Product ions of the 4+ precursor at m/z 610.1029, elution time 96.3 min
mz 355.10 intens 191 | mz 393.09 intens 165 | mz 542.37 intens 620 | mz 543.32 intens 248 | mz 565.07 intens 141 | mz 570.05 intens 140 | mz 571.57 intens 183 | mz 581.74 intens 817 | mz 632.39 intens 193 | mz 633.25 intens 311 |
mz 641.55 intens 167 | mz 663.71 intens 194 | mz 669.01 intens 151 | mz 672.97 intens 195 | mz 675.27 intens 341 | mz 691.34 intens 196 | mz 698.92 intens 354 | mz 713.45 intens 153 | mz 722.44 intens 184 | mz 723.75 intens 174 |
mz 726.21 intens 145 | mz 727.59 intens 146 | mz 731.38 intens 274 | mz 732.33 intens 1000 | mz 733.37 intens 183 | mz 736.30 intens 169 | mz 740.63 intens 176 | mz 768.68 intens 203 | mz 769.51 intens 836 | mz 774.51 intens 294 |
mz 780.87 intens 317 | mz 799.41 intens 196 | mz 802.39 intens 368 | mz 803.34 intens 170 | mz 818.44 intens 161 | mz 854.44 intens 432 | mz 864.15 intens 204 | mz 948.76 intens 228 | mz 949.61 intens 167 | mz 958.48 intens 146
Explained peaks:
ion	m/z
y6	542.37
y14^2	691.34
y15^2	740.63
y17^2	818.44
y18^2	854.44
b5	632.39
b6	731.38
b7	802.39
b9	958.48
b15^2	799.41
b18^2	948.76
b6-18	713.45
y6 isotope	543.32
b7 isotope	803.34
Candidate peptides:
- DMRQTVAVGVIKAVEKVAPGAAKV (probable)
Chemical formula: C107H189N31O31S | Monoisotopic mass: 2436.3886 Da | Mass error: -2.5 ppm

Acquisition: The sample originates from Schizosaccharomyces pombe OY26. Enzyme used for proteolysis: Asp-N. Recorded with CID fragmentation (instrument: LTQ Orbitrap Elite). Fragment m/z values are accurate only to about 0.5.